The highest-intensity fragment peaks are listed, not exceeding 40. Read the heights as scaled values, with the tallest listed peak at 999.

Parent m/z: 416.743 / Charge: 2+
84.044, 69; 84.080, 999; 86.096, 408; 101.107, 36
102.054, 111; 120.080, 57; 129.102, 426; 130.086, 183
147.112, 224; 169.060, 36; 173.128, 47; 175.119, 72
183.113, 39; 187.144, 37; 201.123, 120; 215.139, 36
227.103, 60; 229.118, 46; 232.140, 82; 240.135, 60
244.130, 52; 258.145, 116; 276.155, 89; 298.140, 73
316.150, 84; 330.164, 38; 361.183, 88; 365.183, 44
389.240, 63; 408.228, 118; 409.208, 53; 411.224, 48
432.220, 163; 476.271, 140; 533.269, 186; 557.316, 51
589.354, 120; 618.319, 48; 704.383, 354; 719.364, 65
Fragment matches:
ion	m/z
y(1)	147.112
y(2)	276.155
y(3)	389.240
y(4)	476.271
y(5)	589.354
y(6)	704.383
b(2)	244.130
y(1)-18	129.102
y(1)-17	130.086
y(2)-18	258.145
b(2)-17	227.103
a(1)	101.107
precursor-17^2	408.228
internal DIS-18	298.140
internal DIS	316.150
internal SLE	330.164
imm E-18	84.044
imm K-17	84.080
imm L/I	86.096
imm E	102.054
Likeliest peptide: KDISLEK
Confidence: 99%
Mods: none; Bonds covered: 6 of 6; Protein: Transcription factor E(Y)2 (TGME49_212860, S8GRG7); Taxon: Toxoplasma gondii

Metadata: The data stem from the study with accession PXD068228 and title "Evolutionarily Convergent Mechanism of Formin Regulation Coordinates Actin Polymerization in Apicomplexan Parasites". The sample under study is from Toxoplasma gondii ME49. Proteins were proteolysed with trypsin. Acquisition was done on Orbitrap Eclipse.